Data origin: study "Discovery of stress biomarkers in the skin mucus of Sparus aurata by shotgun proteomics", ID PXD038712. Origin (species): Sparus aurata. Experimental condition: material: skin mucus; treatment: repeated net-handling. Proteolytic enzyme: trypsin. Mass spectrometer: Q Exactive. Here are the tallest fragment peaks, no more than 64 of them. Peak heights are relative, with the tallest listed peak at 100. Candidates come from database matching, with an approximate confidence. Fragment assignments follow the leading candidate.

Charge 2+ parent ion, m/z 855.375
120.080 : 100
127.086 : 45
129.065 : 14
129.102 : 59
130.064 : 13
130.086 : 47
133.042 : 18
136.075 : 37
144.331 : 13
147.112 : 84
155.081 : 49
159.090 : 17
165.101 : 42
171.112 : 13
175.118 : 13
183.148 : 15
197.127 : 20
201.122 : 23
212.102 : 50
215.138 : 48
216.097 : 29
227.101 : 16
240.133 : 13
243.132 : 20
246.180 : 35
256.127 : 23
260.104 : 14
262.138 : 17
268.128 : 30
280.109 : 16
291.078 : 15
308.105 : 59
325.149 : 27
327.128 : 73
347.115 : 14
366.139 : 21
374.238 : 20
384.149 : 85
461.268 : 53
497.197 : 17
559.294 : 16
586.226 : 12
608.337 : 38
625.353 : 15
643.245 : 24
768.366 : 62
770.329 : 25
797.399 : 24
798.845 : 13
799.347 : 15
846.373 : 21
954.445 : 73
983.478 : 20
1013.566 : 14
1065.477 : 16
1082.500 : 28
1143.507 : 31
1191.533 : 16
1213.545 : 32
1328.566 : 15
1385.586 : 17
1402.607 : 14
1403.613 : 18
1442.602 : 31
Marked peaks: immonium F = 120.080, internal GP-CO = 127.086, y1-H2O = 129.102, y1-NH3 = 130.086, immonium C(cam) = 133.042, y1 = 147.112, internal GP = 155.081, immonium W = 159.090, internal GPG = 212.102, internal SQ = 216.097, a3 = 240.133, y2 = 246.180, internal MQ = 260.104, b3 = 268.128, internal C[Carbamidomethyl]F-CO = 280.109, internal C[Carbamidomethyl]F = 308.105, b4 = 325.149, internal PGGD = 327.128, internal WC[Carbamidomethyl] = 347.115, y3 = 374.238, y4 = 461.268, b6 = 497.197, internal PGGDMQ = 586.226, y5 = 608.337, y6 = 768.366, y13^2 = 770.329, y14^2 = 798.845, y14^2 iso1 = 799.347, y7 = 954.445, y8-NH3 = 1065.477, y8 = 1082.500, y9 = 1213.545, y10 = 1328.566, y11 = 1385.586, y12 = 1442.602
Best hit: [Acetyl]-AGPGGDMQWC[Carbamidomethyl]FSQVK (secure)
Calculated mass: 1708.7338 Da | Cleavages seen: 14 of 14 | Protein: Serine/threonine-protein phosphatase 2A 55 kDa regulatory subunit B (ppp2r2ab, A0A671Z094) | Neutral mass: 1708.735 Da